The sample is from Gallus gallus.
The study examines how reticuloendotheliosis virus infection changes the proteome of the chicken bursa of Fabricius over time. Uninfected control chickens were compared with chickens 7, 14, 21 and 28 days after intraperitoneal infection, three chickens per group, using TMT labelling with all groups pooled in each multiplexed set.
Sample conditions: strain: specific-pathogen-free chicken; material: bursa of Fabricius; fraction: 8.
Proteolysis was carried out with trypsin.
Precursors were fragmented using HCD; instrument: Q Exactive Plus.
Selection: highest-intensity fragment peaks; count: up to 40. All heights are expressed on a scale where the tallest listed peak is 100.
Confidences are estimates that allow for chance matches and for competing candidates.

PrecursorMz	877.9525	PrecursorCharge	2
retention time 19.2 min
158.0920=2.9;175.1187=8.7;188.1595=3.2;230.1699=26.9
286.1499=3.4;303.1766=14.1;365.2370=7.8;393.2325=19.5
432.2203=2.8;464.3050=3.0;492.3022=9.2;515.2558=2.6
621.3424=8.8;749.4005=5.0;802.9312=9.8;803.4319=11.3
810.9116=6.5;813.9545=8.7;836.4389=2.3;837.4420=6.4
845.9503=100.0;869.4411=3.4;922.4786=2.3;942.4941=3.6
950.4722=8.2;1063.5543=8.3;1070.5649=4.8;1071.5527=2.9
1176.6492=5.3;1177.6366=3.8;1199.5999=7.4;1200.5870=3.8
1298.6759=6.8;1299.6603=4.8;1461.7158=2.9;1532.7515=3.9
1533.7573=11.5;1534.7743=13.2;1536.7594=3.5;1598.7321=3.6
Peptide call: [TMT6plex]-YVEQSNLLM[Oxidation]EQR
Posterior probability: 0.99
Mods: a TMT 6/10/11-plex tag on the N-terminus and oxidation on M9
Monoisotopic mass: 1753.8872 Da
Precursor error: +1.9 ppm
Matched intensity: 70%
Bond coverage: 11 of 11
Protein: peptidylprolyl isomerase (FKBP15, A0A8V1AII9)
Taxon: Gallus gallus
Neutral mass: 1753.890 Da
Order taken from the database: none
Ion assignments: 845.9503 p-CH4SO++; 230.1699 intact tag; 393.2325 b1; 303.1766 y2; 492.3022 b2; 621.3424 b3; 175.1187 y1; 1063.5543 b7; 950.4722 b6; 365.2370 a1; 1199.5999 y10-CH4SO; 1176.6492 b8; 749.4005 b4; 942.4941 y8-CH4SO; 286.1499 y2-NH3; 869.4411 p-NH3++; 464.3050 a2; 158.0920 y1-NH3; 432.2203 y3; 515.2558 y4-CH4SO; 922.4786 a6; 836.4389 b5